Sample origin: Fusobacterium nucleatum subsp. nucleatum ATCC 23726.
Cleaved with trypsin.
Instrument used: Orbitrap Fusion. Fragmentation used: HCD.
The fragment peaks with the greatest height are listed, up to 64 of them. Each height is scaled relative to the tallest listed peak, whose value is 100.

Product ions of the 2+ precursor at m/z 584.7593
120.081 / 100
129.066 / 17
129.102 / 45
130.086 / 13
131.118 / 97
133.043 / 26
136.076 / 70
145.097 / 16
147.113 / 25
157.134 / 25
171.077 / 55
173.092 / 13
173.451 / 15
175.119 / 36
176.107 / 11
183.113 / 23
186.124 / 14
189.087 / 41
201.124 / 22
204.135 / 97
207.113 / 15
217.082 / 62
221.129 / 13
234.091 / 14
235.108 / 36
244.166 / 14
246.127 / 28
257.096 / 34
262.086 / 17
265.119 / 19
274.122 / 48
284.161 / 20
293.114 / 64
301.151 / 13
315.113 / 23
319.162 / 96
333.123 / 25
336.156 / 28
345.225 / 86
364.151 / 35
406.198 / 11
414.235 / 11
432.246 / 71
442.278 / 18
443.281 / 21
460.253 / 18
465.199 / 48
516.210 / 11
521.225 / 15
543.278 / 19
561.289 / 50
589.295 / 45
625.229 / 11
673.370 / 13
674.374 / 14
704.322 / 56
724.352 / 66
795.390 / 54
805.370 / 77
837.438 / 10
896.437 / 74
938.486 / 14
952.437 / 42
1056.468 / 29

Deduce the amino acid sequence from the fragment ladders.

The neutral mass is 1167.504 Da for the 2+ precursor at m/z 584.7593.

In the y series, reading runs from the C-terminus and begins at water plus a proton (19.018):
y1 175.119: +156.101 = R
y3 345.225: +170.106 = possibly A + V, or G + L/I (order not shown)
y4 460.253: +115.028 = D
y5 589.295: +129.042 = E
y6 704.322: +115.027 = D
y7 805.370: +101.048 = T
y8 952.437: +147.067 = F
From the last y ion to the whole peptide (MH+): 216.07 = possibly D + T, or E + S (order not shown)

For the b series, read from the N-terminus and start from a proton (1.007):
b2 217.082: +216.075 = possibly D + T, or E + S (order not shown)
b3 364.151: +147.069 = F
b4 465.199: +101.048 = T

Together the steps give [gap 216.075]FTDED[gap 170.106]R, with each open stretch written as its mass.

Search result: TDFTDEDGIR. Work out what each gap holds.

216.075 = TD (calculated 216.075)
170.106 = GI (calculated 170.106)
Its calculated mass is 1167.504 Da, and the precursor gives 1167.504.

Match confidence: very high
Explained peaks: {"y1": 175.12, "y3": 345.23, "y4": 460.25, "y5": 589.30, "y6": 704.32, "y7": 805.37, "y8": 952.44, "b2": 217.08, "b3": 364.15, "b4": 465.20, "a2": 189.09, "a3": 336.16, "F immonium": 120.08}
Apparently also in the isolation window: IC(cam)TAYEIDGK/2 at m/z 585.28, with y1 147.11, y2 204.14, b2 274.12, y3 319.16, y4 432.25, y5 561.29, y6 724.35, y7 795.39, y8 896.44, y9 1056.47